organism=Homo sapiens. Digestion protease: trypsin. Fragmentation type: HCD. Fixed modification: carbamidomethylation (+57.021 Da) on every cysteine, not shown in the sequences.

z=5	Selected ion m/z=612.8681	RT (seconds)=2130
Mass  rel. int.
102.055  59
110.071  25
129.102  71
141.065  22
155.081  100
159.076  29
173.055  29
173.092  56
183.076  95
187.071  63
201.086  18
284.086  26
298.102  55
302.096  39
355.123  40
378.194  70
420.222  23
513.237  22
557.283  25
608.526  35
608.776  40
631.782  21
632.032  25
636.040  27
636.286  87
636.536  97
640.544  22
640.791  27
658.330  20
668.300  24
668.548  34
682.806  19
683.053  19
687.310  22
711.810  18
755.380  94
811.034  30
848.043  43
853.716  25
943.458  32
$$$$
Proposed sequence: EADGEQDEEEKDDGEAKEISTPTHWSK
Est. probability: 0.90
Elemental formula: C126H190N34O55; Monoisotopic mass: 3059.3116 Da; Precursor error: -2.4 ppm; Intensity explained: 57%; Backbone bonds with an ion: 8 of 26; Protein: Cell division cycle and apoptosis regulator protein 1 (CCAR1, Q8IX12); Protein positions: 607-633; Neutral mass: 3059.304 Da; Order not shown by the fragments: E1-A2, D3-E5, D7-I19, S20-T21, W25-K27
Interpreted peaks: 420.222 = y3, 557.283 = y4, 658.330 = y5, 755.380 = y6, 378.194 = y6²⁺, 943.458 = y8, 811.034 = y21³⁺, 853.716 = y22³⁺, 201.086 = b2, 129.102 = y1-H2O, 183.076 = b2-H2O, 298.102 = b3-H2O, 355.123 = b4-H2O, 102.055 = a1, 173.092 = a2, 159.076 = AD-CO internal, 173.055 = DG internal, 187.071 = AD internal, 284.086 = DGE-H2O internal, 302.096 = DGE internal, 110.071 = imm(H)